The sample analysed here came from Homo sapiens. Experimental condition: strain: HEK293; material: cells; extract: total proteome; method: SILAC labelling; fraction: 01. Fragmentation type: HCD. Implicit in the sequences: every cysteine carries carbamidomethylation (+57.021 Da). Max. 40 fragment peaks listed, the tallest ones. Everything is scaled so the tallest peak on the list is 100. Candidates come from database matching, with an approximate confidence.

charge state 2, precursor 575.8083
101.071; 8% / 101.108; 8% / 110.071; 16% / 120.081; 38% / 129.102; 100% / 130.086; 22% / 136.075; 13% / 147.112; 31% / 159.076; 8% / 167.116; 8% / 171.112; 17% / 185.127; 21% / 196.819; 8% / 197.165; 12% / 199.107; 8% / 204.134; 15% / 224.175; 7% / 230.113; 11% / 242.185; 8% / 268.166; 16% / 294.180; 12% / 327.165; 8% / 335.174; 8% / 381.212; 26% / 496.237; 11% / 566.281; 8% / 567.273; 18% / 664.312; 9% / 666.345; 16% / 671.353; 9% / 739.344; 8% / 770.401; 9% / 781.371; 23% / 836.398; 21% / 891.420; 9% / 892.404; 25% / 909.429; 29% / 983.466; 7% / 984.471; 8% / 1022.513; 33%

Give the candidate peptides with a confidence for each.
KLQDVADSFK 0.99

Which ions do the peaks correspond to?
| m/z | ion |
|---|---|
| 101.07 | imm(Q) |
| 101.11 | a1+ |
| 120.08 | imm(F) |
| 129.10 | y1-H2O+ |
| 130.09 | y1-NH3+ |
| 147.11 | y1+ |
| 171.11 | internal-VA |
| 224.18 | b2-H2O+ |
| 242.19 | b2+ |
| 294.18 | y2+ |
| 381.21 | y3+ |
| 496.24 | y4+ |
| 567.27 | y5+ |
| 666.35 | y6+ |
| 770.40 | b7+ |
| 781.37 | y7+ |
| 891.42 | y8-H2O+ |
| 892.40 | y8-NH3+ |
| 909.43 | y8+ |
| 1022.51 | y9+ |

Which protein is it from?
RANBP2-like and GRIP domain-containing protein 1 (RGPD1, P0DJD0), residues 1433 to 1442; it is shared, with other genes numbering 6.

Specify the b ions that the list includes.
b2 and b7.